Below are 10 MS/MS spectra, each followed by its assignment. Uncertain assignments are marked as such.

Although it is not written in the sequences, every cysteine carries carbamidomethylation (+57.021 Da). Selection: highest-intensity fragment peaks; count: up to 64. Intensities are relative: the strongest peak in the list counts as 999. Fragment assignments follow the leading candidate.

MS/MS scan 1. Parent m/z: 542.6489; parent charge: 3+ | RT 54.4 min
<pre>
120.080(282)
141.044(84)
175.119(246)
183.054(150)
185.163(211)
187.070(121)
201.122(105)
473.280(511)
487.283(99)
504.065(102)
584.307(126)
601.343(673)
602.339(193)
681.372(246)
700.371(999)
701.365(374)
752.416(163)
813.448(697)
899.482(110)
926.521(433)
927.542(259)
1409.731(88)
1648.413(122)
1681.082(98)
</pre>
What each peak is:
175.119: y1
473.280: y4
584.307: y5-NH3
601.343: y5
700.371: b6
813.448: b7
926.521: b8
ID: RSEIVDILVQGLQR
Probability correct: 0.90
Could also be: nothing close
Share of listed intensity explained: 57%

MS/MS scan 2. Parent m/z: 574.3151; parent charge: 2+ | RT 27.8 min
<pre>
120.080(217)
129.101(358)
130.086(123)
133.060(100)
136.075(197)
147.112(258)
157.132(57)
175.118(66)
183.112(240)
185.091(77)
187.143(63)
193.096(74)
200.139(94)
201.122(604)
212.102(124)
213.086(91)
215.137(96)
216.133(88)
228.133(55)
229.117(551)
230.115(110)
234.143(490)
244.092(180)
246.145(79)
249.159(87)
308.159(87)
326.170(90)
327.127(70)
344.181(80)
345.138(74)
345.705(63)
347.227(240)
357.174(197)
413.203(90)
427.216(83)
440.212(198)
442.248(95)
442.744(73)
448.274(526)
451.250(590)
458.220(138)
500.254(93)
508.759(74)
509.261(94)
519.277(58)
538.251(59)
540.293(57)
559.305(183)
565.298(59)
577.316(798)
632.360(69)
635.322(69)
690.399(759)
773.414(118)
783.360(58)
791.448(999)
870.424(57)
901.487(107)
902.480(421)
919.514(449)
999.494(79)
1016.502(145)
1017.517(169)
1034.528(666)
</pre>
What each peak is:
129.101: y1-H2O
130.086: y1-NH3
147.112: y1
187.143: int. TI-CO
201.122: a2
215.137: int. TI
216.133: y2-H2O
229.117: b2
234.143: y2
244.092: int. DQ
326.170: int. TIE-H2O
327.127: int. DQT-H2O
344.181: int. TIE
345.138: int. DQT
345.705: y6 2+
347.227: y3
357.174: b3
440.212: b4-H2O
448.274: y4
451.250: y8-H2O 2+
458.220: b4
508.759: y9-H2O 2+
509.261: y9-NH3 2+
559.305: y5-H2O
577.316: y5
690.399: y6
791.448: y7
901.487: y8-H2O
902.480: y8-NH3
1034.528: y9
ID: LDQTIETLSK
Probability correct: 0.99
Could also be: nothing close
Share of listed intensity explained: 72%

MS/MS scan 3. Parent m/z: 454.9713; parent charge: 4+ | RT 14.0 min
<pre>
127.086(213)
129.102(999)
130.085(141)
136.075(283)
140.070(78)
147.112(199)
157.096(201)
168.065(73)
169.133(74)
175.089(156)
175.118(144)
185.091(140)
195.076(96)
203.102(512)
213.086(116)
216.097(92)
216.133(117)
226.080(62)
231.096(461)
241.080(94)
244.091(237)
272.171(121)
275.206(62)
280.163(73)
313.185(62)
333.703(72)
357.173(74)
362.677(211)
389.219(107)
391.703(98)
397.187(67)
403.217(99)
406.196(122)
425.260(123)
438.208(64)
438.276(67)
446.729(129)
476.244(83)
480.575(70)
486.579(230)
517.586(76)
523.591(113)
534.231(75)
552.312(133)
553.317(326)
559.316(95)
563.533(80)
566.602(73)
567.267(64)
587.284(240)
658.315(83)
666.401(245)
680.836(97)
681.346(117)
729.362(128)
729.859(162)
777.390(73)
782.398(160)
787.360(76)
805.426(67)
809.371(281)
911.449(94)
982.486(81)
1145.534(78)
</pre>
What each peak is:
129.102: y1-H2O
130.085: y1-NH3
136.075: immonium Y
147.112: y1
203.102: a2
213.086: b2-H2O
231.096: b2
275.206: y2
313.185: int. PSK
391.703: y6 2+
476.244: int. PSKY
486.579: y12 3+
552.312: y4
680.836: y11 2+
681.346: y5
729.362: y12 2+
729.859: y12 2+ M+1
782.398: y6
911.449: y7
982.486: y8
1145.534: y9
ID: TEEPSKYAETENYKK
Probability correct: 0.99
Could also be: nothing close
Share of listed intensity explained: 45%

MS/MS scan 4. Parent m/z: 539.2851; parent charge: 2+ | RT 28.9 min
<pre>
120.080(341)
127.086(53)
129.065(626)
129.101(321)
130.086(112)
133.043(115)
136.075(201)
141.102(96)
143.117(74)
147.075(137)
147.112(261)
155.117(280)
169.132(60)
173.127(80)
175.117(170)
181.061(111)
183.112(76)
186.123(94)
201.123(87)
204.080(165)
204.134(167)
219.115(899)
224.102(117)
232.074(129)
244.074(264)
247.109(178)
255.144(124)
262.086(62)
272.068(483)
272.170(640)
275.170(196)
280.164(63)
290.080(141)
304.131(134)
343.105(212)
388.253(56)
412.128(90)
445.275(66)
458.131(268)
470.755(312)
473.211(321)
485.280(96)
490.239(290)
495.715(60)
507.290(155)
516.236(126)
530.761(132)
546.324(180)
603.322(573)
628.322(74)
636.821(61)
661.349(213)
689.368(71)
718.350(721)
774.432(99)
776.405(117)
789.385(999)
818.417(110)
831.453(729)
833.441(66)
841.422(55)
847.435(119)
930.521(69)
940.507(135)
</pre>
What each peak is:
129.101: y1-H2O
130.086: y1-NH3
147.112: y1
183.112: b2-CH4SO
186.123: y2-H2O
204.134: y2
219.115: a2
247.109: b2
275.170: y3
304.131: b3
388.253: y4
445.275: y5
546.324: y6
661.349: y7
774.432: y8
831.453: y9
930.521: y10
ID: M[Oxidation]VGLDTGLAGK
Probability correct: 0.99
Could also be: nothing close
Share of listed intensity explained: 28%

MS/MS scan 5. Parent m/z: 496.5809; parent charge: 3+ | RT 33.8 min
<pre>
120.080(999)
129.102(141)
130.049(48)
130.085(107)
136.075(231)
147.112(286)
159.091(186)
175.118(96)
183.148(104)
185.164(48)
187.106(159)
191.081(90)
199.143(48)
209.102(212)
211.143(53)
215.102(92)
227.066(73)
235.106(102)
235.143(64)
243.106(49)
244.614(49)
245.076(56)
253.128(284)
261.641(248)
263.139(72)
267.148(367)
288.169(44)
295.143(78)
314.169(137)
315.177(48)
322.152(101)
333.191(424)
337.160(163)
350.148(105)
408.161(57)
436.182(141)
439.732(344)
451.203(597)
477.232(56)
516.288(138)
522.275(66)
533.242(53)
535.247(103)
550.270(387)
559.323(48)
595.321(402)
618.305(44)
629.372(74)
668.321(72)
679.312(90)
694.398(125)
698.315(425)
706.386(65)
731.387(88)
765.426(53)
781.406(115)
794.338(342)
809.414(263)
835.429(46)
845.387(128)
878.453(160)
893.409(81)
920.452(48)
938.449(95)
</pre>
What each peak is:
129.102: y1-H2O
130.085: y1-NH3
136.075: immonium Y
147.112: y1
159.091: immonium W
187.106: int. DV-CO
199.143: int. VV
209.102: b2
215.102: int. DV
227.066: int. ED-H2O
235.143: int. VY-CO
243.106: int. QN
245.076: int. ED
263.139: int. VY
314.169: int. DVV
322.152: int. YW-CO
333.191: y2
337.160: b3
350.148: int. YW
451.203: b4
477.232: int. DVVY
522.275: a5
533.242: b5-NH3
550.270: b5
595.321: y4
679.312: b6
794.338: b7
809.414: y6
893.409: b8
920.452: y7-H2O
938.449: y7
ID: AHQNVEDVVYWK
Probability correct: 0.99
Could also be: nothing close
Share of listed intensity explained: 52%

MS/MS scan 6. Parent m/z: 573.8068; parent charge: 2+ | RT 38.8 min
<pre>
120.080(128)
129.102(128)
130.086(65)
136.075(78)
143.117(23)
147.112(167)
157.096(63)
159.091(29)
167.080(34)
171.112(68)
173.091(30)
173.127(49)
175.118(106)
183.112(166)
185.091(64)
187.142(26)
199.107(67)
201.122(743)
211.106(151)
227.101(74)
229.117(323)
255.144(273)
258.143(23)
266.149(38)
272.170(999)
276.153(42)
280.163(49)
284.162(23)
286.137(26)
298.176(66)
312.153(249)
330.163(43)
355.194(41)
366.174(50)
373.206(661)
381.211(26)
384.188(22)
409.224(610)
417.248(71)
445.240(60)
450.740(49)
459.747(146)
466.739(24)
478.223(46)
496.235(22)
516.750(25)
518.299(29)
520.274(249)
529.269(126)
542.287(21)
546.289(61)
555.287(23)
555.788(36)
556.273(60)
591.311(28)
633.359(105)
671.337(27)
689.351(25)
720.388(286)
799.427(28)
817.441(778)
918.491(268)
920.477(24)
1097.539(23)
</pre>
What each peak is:
120.080: immonium F
129.102: y1-H2O
130.086: y1-NH3
147.112: y1
157.096: int. PS-CO
167.080: int. PS-H2O
171.112: int. TP-CO
185.091: int. PS
199.107: int. TP
201.122: a2
211.106: b2-H2O
227.101: int. PE
229.117: b2
258.143: y2-H2O
276.153: y2
280.163: int. VTP-H2O
286.137: int. TPS
298.176: int. VTP
312.153: b3-H2O
330.163: b3
355.194: y3-H2O
373.206: y3
409.224: y7 2+
445.240: int. PSLF
450.740: y8-H2O 2+
459.747: y8 2+
496.235: b5-H2O
520.274: y4
633.359: y5
671.337: int. PSLFPE
720.388: y6
799.427: y7-H2O
817.441: y7
918.491: y8
ID: EVTPSLFPEK
Probability correct: 0.99
Could also be: nothing close
Share of listed intensity explained: 70%

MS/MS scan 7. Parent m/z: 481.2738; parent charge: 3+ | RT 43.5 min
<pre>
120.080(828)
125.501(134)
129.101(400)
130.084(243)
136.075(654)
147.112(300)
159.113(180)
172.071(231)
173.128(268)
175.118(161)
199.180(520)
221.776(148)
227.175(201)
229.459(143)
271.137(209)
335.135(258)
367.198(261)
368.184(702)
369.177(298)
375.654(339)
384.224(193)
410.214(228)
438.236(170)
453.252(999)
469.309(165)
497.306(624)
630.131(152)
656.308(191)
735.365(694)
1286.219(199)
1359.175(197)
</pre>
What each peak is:
129.101: y1-H2O
130.084: y1-NH3
136.075: immonium Y
147.112: y1
172.071: int. GN
199.180: a2
227.175: b2
271.137: int. GNV
367.198: y3
368.184: y7 2+
369.177: int. PAEA
384.224: int. IGNV
438.236: y4
469.309: a5
497.306: b5
735.365: y7
ID: IIGNVPLPAEAYGK
Probability correct: 0.90
Could also be: nothing close
Share of listed intensity explained: 57%

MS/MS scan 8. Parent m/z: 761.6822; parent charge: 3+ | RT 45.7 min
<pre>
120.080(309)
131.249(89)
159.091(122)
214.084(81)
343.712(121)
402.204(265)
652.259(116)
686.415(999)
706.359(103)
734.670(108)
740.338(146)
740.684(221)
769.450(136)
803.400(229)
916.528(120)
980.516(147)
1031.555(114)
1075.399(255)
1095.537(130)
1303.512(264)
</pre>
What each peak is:
120.080: immonium F
159.091: immonium W
343.712: y6 2+
652.259: b11 2+
686.415: y6
769.450: y7-CH4SO
980.516: y8
1075.399: b9
1095.537: y9
1303.512: b11
ID: WDESRGDDNIDFM[Oxidation]PTILSR
Probability correct: 0.60
Could also be: nothing close

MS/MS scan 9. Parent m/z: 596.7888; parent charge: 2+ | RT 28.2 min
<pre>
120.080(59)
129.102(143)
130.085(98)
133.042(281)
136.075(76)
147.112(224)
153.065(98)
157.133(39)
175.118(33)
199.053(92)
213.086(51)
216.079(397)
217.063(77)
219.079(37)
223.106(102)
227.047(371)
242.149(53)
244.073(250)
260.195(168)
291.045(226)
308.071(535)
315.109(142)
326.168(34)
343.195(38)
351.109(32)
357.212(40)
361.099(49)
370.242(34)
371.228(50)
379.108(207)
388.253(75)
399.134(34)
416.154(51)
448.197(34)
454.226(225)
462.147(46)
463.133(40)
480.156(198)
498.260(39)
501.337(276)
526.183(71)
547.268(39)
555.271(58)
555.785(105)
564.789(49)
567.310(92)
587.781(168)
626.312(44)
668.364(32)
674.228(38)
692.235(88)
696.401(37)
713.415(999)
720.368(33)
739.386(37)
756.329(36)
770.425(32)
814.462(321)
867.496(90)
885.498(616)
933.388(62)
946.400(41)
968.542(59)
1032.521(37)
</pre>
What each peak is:
129.102: y1-H2O
130.085: y1-NH3
133.042: a1
147.112: y1
213.086: int. PD
219.079: int. M[Oxidation]A
242.149: int. LQ
244.073: b2-CH4SO
260.195: y2
308.071: b2
315.109: b3-CH4SO
326.168: int. PDL
357.212: y6 2+
361.099: b3-H2O
370.242: y3-H2O
371.228: y3-NH3
379.108: b3
388.253: y3
416.154: b4-CH4SO
454.226: int. PDLQ
462.147: b4-H2O
480.156: b4
501.337: y4
564.789: precursor-CH4SO 2+
567.310: int. PDLQI
587.781: precursor-H2O 2+
674.228: b6-H2O
692.235: b6
713.415: y6
814.462: y7
867.496: y8-H2O
885.498: y8
968.542: y9-CH4SO
ID: CM[Oxidation]ATPDLQIK
Probability correct: 0.99
Could also be: nothing close
Share of listed intensity explained: 70%

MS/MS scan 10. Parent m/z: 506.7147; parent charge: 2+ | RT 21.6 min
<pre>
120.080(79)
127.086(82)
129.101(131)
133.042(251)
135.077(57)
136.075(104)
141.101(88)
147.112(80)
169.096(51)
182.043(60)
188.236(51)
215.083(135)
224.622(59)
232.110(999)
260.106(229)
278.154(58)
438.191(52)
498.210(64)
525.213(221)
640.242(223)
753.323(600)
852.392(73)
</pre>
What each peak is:
129.101: y1-H2O
133.042: a1
147.112: y1
232.110: a2
260.106: b2
278.154: y2
498.210: precursor-NH3 2+
525.213: y4
640.242: y5
753.323: y6
852.392: y7
ID: CVIDSCMK
Probability correct: 0.99
Could also be: nothing close
Share of listed intensity explained: 78%

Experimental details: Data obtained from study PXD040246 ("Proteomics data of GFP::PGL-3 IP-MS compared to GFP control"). Sampled organism(s): Caenorhabditis elegans. Sample conditions: material: embryos; treatment: heat stress (26 °C); extract: GFP-Trap immunoprecipitation. Proteolysis: trypsin. Instrument: Orbitrap Exploris 480; fragmentation: HCD.